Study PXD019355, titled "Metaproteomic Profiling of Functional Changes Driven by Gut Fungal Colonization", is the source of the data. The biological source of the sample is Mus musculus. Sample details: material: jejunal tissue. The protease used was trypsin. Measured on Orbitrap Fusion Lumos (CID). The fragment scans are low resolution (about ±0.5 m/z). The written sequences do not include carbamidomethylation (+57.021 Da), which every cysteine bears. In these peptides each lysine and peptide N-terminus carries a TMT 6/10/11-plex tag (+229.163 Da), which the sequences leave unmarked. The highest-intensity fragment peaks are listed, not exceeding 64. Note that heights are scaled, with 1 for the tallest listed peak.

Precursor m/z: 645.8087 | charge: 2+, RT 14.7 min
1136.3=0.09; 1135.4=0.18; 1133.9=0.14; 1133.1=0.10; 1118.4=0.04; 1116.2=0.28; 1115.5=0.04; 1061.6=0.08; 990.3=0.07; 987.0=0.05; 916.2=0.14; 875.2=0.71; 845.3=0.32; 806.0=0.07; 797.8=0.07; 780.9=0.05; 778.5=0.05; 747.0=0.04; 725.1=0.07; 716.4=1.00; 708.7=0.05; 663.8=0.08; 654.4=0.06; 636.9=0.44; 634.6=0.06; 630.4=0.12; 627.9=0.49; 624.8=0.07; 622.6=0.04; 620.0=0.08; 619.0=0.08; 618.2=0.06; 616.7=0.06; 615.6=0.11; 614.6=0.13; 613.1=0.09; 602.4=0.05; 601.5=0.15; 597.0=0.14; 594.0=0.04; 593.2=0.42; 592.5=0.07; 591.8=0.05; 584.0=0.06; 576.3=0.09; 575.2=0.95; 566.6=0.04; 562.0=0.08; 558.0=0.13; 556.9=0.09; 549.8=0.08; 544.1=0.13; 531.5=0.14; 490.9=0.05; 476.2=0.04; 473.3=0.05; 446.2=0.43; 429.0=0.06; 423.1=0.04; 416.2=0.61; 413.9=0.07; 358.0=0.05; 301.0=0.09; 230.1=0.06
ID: ADGAGDEAAER, probability 99%
Elemental formula: C48[13C]4H84N15[15N]O22 | Calculated monoisotopic mass: 1289.6051 Da | Mass error: -1.7 ppm | Share of listed intensity explained: 54% | Backbone bonds with an ion: 8 of 10 | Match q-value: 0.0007 | Protein: Solute carrier family 12 member 7 (Slc12a7, Q9WVL3) | Position in protein: 14-24 | Protein's organism: Mus musculus | Measured neutral mass: 1289.603 Da | Residues the ladder does not order: G5-D6, A9-E10
Fragment ions:
301.0 b1
358.0 y3-NH3
416.2 b2
446.2 y4
473.3 b3
544.1 b4
575.2 y5
576.3 y5 isotope
636.9 p-H2O²⁺
716.4 b6
845.3 b7
875.2 y9
916.2 b8
990.3 y10
1116.2 b10